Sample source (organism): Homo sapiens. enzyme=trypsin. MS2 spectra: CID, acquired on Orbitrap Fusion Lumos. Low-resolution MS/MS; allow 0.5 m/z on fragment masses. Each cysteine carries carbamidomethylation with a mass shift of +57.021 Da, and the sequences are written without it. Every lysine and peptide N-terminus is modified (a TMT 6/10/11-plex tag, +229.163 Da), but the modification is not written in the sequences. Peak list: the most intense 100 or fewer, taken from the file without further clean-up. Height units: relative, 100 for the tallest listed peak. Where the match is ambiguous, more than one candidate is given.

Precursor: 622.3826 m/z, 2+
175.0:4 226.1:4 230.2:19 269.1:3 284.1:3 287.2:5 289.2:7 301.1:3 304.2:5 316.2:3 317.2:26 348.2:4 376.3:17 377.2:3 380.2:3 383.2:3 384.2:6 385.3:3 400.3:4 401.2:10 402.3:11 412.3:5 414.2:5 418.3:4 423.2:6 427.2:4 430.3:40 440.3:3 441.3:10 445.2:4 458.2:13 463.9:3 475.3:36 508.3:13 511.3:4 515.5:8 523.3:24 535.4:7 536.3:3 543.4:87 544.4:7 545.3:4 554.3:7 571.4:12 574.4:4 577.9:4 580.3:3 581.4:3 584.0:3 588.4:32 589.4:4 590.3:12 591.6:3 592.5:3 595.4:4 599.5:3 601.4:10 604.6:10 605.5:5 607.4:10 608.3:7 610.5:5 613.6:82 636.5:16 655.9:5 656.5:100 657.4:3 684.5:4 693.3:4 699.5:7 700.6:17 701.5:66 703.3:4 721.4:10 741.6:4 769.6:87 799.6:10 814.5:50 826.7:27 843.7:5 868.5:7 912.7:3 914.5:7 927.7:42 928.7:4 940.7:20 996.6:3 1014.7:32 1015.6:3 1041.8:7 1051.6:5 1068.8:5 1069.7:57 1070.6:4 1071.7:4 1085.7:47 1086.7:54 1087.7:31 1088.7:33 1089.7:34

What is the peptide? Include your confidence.
SLLLLGNER - 0.99

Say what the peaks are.
ion	m/z
y2-NH3	287.2
a1	289.2
y2	304.2
b1	317.2
y3-H2O	400.3
y3-NH3	401.2
a2	402.3
b2-H2O	412.3
y3	418.3
b2	430.3
y4-NH3	458.2
y4	475.3
a3	515.5
b3	543.4
b3 13C	544.4
y5-NH3	571.4
y5	588.4
y5 13C	589.4
precursor-H2O²⁺	613.6
b4	656.5
b4 13C	657.4
y6-NH3	684.5
y6	701.5
a5	741.6
b5	769.6
y7	814.5
b6	826.7
a7	912.7
y8	927.7
y8 13C	928.7
b7	940.7
b8-H2O	1051.6
b8	1069.7
b8 13C	1070.6

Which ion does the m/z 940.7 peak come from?
m/z: 940.7 | Ion: b7 | Description: the first 7 residues (SLLLLGN), charge 1+

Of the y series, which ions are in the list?
y2, y3, y4, y5, y6, y7 and y8.

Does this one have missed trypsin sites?
No.